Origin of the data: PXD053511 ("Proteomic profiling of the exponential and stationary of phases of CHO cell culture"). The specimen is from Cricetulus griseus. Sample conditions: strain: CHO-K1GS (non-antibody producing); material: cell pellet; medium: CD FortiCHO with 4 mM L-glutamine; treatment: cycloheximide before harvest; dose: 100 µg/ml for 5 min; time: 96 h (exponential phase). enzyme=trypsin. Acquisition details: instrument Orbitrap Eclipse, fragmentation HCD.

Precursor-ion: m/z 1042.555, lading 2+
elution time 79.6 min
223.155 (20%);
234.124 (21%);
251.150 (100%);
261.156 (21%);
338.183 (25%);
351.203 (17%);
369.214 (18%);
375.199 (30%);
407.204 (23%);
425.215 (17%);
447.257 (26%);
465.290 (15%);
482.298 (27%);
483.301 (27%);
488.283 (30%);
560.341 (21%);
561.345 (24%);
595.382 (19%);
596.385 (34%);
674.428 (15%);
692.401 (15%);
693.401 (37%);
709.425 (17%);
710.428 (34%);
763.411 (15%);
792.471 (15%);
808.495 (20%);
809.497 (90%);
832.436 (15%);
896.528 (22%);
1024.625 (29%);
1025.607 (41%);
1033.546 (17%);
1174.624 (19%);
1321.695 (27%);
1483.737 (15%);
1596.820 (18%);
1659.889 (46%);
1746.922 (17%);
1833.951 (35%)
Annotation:
* 261.156 = y2
* 375.199 = y3
* 488.283 = y4
* 832.436 = y7
* 1174.624 = y10
* 1321.695 = y11
* 1659.889 = y14
* 1746.922 = y15
* 1833.951 = y16
* 251.150 = b2
* 338.183 = b3
* 425.215 = b4
* 763.411 = b7
* 1483.737 = b13
* 1596.820 = b14
* 407.204 = b4-H2O
* 223.155 = a2
* 1033.546 = p-H2O++
ID: LHSSPLQFTLQC(+57.02)ALLNNK (confidence 0.99)
Modifications: carbamidomethylation on C12; Chemical formula: C92H150N26O27S; Theoretical neutral mass: 2083.0884 Da; Matched intensity: 46%; Cleavages seen: 10 of 17; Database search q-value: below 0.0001; Precursor neutral mass: 2083.095 Da